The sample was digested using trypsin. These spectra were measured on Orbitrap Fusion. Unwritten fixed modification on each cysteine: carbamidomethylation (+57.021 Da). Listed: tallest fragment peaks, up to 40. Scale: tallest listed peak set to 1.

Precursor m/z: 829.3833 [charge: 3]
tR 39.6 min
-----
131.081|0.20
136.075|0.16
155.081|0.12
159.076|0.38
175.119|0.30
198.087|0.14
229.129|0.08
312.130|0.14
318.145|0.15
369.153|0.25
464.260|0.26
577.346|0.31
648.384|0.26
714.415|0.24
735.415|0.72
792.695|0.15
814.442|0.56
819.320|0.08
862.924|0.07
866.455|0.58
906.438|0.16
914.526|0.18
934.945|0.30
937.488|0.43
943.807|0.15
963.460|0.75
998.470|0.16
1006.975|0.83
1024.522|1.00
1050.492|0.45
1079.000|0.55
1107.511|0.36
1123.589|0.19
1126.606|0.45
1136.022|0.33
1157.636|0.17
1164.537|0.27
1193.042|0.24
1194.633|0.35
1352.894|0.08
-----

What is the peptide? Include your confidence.
TGGGGGSSGGSGSRDDAVSAMSALFAAR
Match confidence: confident, 99%
Other contenders: none found

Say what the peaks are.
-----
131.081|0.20 a2
136.075|0.16 ?
155.081|0.12 ?
159.076|0.38 b2
175.119|0.30 y1
198.087|0.14 b3-H2O
229.129|0.08 y2-NH3
312.130|0.14 b5-H2O
318.145|0.15 ?
369.153|0.25 b6-H2O
464.260|0.26 y4
577.346|0.31 y5
648.384|0.26 y6
714.415|0.24 ?
735.415|0.72 y7
792.695|0.15 ?
814.442|0.56 ?
819.320|0.08 b12
862.924|0.07 y17^2+
866.455|0.58 y8
906.438|0.16 y18^2+
914.526|0.18 ?
934.945|0.30 y19^2+
937.488|0.43 y9
943.807|0.15 ?
963.460|0.75 y20^2+
998.470|0.16 y21-NH3^2+
1006.975|0.83 y21^2+
1024.522|1.00 y10
1050.492|0.45 y22^2+
1079.000|0.55 y23^2+
1107.511|0.36 y24^2+
1123.589|0.19 y11
1126.606|0.45 ?
1136.022|0.33 y25^2+
1157.636|0.17 ?
1164.537|0.27 y26^2+
1193.042|0.24 y27^2+
1194.633|0.35 y12
1352.894|0.08 ?
-----